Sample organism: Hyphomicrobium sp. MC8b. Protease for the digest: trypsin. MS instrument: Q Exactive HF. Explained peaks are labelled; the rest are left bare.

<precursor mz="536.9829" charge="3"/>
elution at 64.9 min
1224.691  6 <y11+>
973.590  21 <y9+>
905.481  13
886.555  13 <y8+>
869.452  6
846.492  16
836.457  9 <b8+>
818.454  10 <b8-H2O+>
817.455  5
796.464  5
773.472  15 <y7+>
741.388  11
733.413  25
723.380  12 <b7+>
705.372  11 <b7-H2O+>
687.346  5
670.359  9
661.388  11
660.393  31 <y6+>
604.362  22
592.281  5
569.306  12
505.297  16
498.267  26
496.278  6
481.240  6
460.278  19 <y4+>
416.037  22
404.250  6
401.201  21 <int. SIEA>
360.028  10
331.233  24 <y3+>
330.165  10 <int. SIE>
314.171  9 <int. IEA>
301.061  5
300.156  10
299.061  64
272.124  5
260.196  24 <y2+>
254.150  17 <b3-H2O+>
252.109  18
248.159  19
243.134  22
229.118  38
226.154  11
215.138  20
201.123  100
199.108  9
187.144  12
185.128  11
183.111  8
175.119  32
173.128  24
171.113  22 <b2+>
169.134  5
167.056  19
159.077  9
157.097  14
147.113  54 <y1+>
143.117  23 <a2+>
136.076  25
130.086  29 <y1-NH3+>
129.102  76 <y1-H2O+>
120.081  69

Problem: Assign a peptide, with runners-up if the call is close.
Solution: {"LGTINHSLLSIEALK": "99%"}
Apparently also in the isolation window: DLLEVTGVTK, charge 2, m/z 537.81; its peaks: b2+ = 229.118; y2+ = 248.159; y4+ = 404.250; y5+ = 505.297; y6+ = 604.362; y7+ = 733.413; y8+ = 846.492